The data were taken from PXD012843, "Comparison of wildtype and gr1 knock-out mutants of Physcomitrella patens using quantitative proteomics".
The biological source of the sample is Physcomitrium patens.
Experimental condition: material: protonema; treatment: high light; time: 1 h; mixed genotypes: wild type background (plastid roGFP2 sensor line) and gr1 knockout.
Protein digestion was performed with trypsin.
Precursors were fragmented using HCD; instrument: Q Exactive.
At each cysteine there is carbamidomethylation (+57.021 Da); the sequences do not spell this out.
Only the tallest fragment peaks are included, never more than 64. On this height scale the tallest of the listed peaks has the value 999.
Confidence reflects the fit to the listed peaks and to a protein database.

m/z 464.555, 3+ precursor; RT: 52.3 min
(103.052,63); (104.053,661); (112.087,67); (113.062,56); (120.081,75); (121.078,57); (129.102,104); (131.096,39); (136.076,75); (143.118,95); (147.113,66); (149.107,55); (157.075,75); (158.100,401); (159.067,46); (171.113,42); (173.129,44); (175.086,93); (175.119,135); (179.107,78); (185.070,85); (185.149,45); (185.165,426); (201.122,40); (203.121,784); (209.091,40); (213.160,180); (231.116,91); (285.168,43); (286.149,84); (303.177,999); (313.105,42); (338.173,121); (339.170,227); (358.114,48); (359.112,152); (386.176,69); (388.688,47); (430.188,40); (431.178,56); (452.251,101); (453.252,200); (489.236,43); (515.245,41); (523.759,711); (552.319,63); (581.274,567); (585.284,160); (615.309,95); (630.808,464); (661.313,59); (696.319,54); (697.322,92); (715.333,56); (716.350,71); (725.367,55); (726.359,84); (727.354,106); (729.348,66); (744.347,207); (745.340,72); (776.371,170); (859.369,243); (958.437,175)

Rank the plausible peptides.
MVDNRPFNDQR
Confidence: 0.99

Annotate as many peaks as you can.
  104.053 imm. M
  112.087 imm. R-NH3
  120.081 imm. F
  175.119 y1
  203.121 a2
  231.116 b2
  285.168 y2-H2O
  286.149 y2-NH3
  303.177 y2
  386.176 internal DNR
  388.688 y6^2
  515.245 y8-NH3^2
  523.759 y8^2
  581.274 y9^2
  630.808 y10^2
  696.319 b6-NH3
  776.371 y6

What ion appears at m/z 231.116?
Peak at m/z 231.116, assigned b2: the first 2 residues (MV), charge 1+.